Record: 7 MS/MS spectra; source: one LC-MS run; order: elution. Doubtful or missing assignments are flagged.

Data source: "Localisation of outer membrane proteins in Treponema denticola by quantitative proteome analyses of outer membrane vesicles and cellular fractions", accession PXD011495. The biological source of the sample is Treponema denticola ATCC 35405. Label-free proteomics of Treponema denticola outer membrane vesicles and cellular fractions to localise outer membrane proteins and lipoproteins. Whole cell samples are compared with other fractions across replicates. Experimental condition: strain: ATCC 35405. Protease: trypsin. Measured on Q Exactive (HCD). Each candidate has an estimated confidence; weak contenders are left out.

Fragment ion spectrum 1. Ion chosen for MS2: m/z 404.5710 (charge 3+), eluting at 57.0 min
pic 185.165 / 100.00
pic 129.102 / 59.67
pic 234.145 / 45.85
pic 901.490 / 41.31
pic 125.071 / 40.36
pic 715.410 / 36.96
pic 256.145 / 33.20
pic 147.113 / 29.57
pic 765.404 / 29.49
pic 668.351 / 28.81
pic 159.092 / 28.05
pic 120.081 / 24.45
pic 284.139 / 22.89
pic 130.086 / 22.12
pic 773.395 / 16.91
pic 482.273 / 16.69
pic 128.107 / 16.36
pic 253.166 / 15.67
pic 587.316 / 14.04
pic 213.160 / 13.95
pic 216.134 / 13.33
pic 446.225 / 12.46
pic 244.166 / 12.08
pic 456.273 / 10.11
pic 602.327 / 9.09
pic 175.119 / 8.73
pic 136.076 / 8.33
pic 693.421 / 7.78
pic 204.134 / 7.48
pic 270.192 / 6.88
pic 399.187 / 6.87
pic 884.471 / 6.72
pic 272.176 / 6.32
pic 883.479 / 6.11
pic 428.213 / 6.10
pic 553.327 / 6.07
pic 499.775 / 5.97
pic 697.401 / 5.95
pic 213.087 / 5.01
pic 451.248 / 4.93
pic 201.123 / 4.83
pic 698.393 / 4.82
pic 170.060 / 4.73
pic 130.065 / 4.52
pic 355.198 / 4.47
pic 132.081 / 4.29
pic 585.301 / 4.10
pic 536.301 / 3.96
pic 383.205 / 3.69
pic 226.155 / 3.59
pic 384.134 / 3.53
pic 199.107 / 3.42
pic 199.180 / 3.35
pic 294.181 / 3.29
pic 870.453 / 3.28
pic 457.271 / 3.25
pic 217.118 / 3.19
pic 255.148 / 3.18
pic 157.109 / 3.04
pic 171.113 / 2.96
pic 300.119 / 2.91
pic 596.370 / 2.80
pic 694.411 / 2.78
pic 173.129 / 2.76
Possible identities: {"VIPWLRPDSK isolated at M+1": "99%"}
Theoretical neutral mass: 1209.6870 Da
Fragment annotation: y_1 147.11, y_2 234.15, y_4 446.23, y_5 602.33, y_6 715.41, y_7 901.49, y_7++ 451.25, y_8++ 499.78, b_2 213.16, y_1-H2O 129.10, y_1-NH3 130.09, y_2-H2O 216.13, y_2-NH3 217.12, y_4-H2O 428.21, y_5-NH3 585.30, y_6-H2O 697.40, y_7-H2O 883.48, y_7-NH3 884.47, a_2 185.17, internal PD 213.09, internal PW-CO 256.15, internal LR 270.19, internal PW 284.14, internal PDS 300.12, internal WLR 456.27, internal LRPD 482.27, internal PWLR 553.33, internal PWLRPD 765.40, W immonium 159.09

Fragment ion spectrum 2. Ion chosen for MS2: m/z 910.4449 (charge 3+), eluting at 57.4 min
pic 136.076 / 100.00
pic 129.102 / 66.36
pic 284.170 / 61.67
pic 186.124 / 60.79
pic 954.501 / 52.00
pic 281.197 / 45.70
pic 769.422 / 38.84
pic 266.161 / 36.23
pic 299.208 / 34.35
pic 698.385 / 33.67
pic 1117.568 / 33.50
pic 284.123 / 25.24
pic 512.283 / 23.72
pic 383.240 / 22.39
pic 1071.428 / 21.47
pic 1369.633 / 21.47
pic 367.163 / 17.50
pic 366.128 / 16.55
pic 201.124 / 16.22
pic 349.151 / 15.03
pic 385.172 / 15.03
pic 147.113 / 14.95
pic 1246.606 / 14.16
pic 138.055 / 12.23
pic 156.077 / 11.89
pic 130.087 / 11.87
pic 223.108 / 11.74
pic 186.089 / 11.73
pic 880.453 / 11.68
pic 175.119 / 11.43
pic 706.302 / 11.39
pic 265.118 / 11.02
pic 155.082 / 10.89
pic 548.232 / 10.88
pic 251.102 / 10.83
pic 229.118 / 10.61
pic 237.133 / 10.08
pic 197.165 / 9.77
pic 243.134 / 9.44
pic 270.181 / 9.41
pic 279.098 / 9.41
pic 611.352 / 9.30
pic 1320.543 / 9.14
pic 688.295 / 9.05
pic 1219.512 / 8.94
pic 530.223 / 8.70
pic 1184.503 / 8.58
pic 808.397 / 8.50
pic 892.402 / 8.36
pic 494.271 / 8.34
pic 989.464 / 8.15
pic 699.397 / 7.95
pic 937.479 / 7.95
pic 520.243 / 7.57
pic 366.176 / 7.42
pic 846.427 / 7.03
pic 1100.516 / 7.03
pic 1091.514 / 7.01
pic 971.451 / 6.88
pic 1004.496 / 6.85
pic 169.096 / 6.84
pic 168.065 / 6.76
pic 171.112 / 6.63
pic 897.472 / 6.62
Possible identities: {"GKLPGETYSASYDLEYGQASVEVHK isolated at M+1": "99%"}
Theoretical neutral mass: 2727.3028 Da
Fragment annotation: y_1 147.11, y_2 284.17, y_3 383.24, y_4 512.28, y_5 611.35, y_6 698.39, y_7 769.42, y_8 897.47, y_9 954.50, y_10 1117.57, y_11 1246.61, b_2 186.12, b_3 299.21, b_13 1369.63, y_1-H2O 129.10, y_1-NH3 130.09, y_2-H2O 266.16, y_4-H2O 494.27, y_8-NH3 880.45, y_9-NH3 937.48, b_2-NH3 169.10, b_3-H2O 281.20, b_18-H2O++ 971.45, internal PG 155.08, internal GQ 186.09, internal DL-CO 201.12, internal YS-CO 223.11, internal DL 229.12, internal VH 237.13, internal LE 243.13, internal YS 251.10, internal TY 265.12, internal YD 279.10, internal PGE 284.12, internal YGQ 349.15, internal SYD 366.13, internal EVH 366.18, internal PGET 385.17, internal PGETY 548.23, Y immonium 136.08

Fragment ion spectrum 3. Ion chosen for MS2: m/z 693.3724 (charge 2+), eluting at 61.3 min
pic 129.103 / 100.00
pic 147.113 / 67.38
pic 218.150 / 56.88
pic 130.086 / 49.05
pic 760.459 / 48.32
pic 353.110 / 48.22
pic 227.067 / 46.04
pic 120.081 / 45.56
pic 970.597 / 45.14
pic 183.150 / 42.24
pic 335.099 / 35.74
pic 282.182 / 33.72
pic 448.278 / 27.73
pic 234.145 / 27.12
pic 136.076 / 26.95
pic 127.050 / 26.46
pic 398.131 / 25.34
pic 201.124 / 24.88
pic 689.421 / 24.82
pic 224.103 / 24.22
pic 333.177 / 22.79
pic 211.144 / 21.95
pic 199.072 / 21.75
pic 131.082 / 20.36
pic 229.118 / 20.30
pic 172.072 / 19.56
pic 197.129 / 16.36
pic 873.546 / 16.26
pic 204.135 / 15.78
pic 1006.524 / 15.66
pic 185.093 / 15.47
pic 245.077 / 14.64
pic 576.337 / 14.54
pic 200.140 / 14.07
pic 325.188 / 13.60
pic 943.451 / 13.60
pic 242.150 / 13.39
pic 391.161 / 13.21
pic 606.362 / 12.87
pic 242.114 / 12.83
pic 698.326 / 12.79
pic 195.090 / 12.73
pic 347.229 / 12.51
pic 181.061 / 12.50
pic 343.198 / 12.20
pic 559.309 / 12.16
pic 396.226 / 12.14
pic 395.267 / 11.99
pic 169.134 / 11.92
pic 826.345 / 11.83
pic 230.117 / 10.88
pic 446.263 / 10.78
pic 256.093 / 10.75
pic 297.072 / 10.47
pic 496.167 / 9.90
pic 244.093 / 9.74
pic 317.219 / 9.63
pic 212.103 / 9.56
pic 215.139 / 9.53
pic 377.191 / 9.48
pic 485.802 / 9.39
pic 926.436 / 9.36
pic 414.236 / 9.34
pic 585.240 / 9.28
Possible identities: {"EN[Deamidated]GNPLALQTLSK": "90%"}
Theoretical neutral mass: 1384.7198 Da
Fragment annotation: y_1 147.11, y_2 234.15, y_3 347.23, y_4 448.28, y_5 576.34, y_6 689.42, y_7 760.46, y_8 873.55, y_9 970.60, y_9++ 485.80, b_2 245.08, y_1-H2O 129.10, y_1-NH3 130.09, y_5-NH3 559.31, b_2-H2O 227.07, b_4-H2O 398.13, b_5-NH3 496.17, internal PLA 282.18, internal NPL 325.19, internal LQT 343.20, internal PLAL 395.27, internal NPLA 396.23, internal ALQT 414.24

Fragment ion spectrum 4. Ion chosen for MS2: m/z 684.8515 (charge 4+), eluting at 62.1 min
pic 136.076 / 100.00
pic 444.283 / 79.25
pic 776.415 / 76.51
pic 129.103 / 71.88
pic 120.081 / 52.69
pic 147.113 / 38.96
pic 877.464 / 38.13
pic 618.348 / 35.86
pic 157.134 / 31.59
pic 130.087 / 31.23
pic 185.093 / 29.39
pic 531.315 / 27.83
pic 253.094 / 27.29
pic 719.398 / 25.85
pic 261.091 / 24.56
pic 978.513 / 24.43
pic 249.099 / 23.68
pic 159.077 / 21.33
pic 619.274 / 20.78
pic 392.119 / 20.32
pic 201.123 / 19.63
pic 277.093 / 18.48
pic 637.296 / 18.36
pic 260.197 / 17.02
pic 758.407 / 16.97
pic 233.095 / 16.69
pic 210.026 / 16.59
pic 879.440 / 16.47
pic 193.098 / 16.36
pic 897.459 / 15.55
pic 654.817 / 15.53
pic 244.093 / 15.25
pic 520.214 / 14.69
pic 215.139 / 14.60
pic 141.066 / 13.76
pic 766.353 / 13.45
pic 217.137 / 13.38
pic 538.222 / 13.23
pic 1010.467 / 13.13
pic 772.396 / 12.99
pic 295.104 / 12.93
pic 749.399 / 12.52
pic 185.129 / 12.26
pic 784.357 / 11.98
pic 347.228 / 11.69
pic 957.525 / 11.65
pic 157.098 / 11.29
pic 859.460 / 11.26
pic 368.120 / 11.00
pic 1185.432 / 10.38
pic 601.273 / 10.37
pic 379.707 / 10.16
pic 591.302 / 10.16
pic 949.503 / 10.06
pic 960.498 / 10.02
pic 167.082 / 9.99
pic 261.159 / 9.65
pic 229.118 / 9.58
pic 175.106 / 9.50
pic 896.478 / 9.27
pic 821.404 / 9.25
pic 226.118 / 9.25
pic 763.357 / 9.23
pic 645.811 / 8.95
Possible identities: {"[Acetyl]-DHDKVFLGDKEIGYVTTGTSSPSLK": "75%", "DHDK[Acetyl]VFLGDKEIGYVTTGTSSPSLK": "10%"}
These differ only in where the modification sits.
Fragment annotation (top candidate): y_1 147.11, y_2 260.20, y_3 347.23, y_4 444.28, y_5 531.32, y_6 618.35, y_7 719.40, y_8 776.42, y_9 877.46, y_10 978.51, b_2 295.10, b_4 538.22, b_5 637.30, b_6 784.36, y_1-H2O 129.10, y_1-NH3 130.09, y_8-H2O 758.41, y_8-H2O++ 379.71, y_9-H2O 859.46, y_10-H2O 960.50, b_2-H2O 277.09, b_3-H2O 392.12, b_4-H2O 520.21, b_6-H2O 766.35, b_7-H2O 879.44, b_11-H2O++ 654.82, b_14-H2O++ 821.40, internal TG-H2O 141.07, internal SP-CO 157.10, internal TG 159.08, internal SP-H2O 167.08, internal SP 185.09, internal VT 201.12, internal HD 253.09, internal FL 261.16, F immonium 120.08, Y immonium 136.08

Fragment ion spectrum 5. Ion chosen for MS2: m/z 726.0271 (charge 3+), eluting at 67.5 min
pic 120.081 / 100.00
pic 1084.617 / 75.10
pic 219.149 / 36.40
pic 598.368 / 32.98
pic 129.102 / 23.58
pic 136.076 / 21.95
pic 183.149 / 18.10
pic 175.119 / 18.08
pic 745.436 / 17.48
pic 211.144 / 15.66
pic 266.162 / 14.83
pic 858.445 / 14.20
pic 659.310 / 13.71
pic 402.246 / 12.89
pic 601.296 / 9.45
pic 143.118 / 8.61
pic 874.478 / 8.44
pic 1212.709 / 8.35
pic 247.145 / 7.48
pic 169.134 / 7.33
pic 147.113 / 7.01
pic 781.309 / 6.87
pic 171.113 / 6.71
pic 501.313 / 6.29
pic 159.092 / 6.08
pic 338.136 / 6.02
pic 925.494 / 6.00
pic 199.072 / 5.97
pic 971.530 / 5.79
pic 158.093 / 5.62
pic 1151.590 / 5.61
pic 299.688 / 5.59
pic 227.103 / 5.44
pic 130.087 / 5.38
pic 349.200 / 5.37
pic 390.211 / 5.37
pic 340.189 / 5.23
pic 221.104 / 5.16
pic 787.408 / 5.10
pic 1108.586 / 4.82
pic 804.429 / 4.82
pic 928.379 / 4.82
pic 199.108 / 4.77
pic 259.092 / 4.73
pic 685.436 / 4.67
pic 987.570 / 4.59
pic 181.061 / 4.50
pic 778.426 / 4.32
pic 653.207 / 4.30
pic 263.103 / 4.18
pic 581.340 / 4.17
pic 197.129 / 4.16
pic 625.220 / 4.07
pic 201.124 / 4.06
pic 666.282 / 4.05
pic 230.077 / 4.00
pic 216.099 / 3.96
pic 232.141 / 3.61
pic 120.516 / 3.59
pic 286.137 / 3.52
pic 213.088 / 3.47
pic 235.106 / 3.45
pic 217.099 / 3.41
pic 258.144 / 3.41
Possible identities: {"VFDDSDM[Oxidation]HKPLEFPVGLGR isolated at M+1": "95%"}
Theoretical neutral mass: 2174.0466 Da
Fragment annotation: y_1 175.12, y_2 232.14, y_4 402.25, y_5 501.31, y_6 598.37, y_6++ 299.69, y_7 745.44, y_8 874.48, y_9 987.57, y_10 1084.62, y_11 1212.71, b_2 247.15, y_1-NH3 158.09, y_6-NH3 581.34, a_2 219.15, internal GL-CO 143.12, internal PV-CO 169.13, internal GL 171.11, internal PL-CO 183.15, internal PV 197.13, internal PL 211.14, internal FD-CO 235.11, internal FD 263.10, internal HK 266.16, internal PLE 340.19, F immonium 120.08

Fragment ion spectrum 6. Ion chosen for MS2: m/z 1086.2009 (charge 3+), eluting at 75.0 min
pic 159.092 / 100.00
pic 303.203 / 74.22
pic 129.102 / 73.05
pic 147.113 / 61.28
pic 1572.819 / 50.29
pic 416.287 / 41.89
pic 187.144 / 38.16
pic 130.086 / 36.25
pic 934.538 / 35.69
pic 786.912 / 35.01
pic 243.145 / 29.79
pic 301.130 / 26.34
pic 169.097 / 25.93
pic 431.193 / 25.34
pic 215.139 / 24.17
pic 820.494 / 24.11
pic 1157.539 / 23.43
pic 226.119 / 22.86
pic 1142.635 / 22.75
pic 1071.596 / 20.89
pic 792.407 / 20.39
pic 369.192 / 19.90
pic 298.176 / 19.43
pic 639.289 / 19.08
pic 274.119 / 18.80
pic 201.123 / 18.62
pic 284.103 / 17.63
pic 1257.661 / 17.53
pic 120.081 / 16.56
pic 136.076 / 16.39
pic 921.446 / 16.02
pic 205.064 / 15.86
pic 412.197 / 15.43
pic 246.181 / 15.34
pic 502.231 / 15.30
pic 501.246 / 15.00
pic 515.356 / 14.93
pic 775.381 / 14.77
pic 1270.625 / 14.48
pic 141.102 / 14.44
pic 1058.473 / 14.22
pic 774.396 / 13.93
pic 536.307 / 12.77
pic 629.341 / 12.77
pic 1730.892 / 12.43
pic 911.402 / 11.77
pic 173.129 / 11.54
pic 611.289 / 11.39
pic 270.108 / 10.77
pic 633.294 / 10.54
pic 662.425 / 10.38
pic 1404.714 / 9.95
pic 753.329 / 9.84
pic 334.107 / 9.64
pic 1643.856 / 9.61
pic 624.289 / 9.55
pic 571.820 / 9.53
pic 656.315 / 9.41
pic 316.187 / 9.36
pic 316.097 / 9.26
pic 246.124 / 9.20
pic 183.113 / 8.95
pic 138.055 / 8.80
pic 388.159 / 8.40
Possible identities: {"LSWNKYEGTEGM[Oxidation]ISAPAFDAHNGTFVIGVK isolated at M+1": "99%"}
Theoretical neutral mass: 3254.5706 Da
Fragment annotation: y_1 147.11, y_2 246.18, y_3 303.20, y_4 416.29, y_5 515.36, y_6 662.43, y_8 820.49, y_9 934.54, y_10 1071.60, y_10++ 536.31, y_11 1142.64, y_11++ 571.82, y_12 1257.66, y_15 1572.82, y_15++ 786.91, y_16 1643.86, y_17 1730.89, b_2 201.12, b_4 501.25, b_5 629.34, b_6 792.41, b_7 921.45, b_11++ 633.29, y_1-H2O 129.10, y_1-NH3 130.09, b_2-H2O 183.11, b_3-H2O 369.19, b_6-H2O 774.40, b_6-NH3 775.38, b_11-H2O++ 624.29, a_2 173.13, internal AP-CO 141.10, internal AP 169.10, internal GM[Oxidation] 205.06, internal NK 243.15, internal SW-CO 246.12, internal SW 274.12, internal WN 301.13, internal EGM[Oxidation]-H2O 316.10, internal EGM[Oxidation] 334.11, internal SWN 388.16, internal PAFD 431.19, internal PAFDA 502.23, internal PAFDAH 639.29, F immonium 120.08, Y immonium 136.08, W immonium 159.09

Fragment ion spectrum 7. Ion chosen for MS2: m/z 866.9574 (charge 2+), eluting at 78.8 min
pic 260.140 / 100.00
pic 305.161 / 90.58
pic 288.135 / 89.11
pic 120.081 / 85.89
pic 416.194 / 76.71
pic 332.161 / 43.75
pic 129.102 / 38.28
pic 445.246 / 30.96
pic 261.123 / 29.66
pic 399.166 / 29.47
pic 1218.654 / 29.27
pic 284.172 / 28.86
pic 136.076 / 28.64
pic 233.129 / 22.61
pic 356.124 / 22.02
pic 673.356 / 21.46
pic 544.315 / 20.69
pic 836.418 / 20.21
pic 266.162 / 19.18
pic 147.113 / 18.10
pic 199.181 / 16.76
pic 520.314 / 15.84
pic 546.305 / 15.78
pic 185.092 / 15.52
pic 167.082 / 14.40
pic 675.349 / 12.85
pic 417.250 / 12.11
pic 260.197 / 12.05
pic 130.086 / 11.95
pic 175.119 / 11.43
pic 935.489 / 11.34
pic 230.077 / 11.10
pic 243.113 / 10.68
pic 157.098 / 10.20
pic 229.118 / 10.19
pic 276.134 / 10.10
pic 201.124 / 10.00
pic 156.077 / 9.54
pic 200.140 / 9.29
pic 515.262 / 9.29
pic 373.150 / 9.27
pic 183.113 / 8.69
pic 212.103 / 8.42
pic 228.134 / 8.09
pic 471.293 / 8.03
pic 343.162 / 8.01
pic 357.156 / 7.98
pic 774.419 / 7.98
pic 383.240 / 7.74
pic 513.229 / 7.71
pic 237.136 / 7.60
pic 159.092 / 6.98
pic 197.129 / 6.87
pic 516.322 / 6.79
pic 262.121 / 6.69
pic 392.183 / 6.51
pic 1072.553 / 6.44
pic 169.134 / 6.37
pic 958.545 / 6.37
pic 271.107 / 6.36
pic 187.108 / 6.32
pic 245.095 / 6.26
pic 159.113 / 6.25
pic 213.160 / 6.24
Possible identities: {"[Delta:H(2)C(2)]-NFQVPYALVEYVHK": "80%"}
Fragment annotation: y_1 147.11, y_2 284.17, y_3 383.24, y_4 546.31, y_5 675.35, y_6 774.42, y_8 958.55, y_10 1218.65, b_2 288.14, b_3 416.19, b_4 515.26, y_1-H2O 129.10, y_1-NH3 130.09, y_2-H2O 266.16, b_2-NH3 271.11, b_3-NH3 399.17, a_2 260.14, internal VP-CO 169.13, internal VP 197.13, internal QV-CO 200.14, internal VE-CO 201.12, internal LV 213.16, internal QV 228.13, internal VE 229.12, internal PY-CO 233.13, internal VH 237.14, internal PY 261.12, internal FQ 276.13, internal PYA 332.16, internal VEY 392.18, internal PYAL 445.25, internal PYALV 544.32, internal PYALVE 673.36, F immonium 120.08, Y immonium 136.08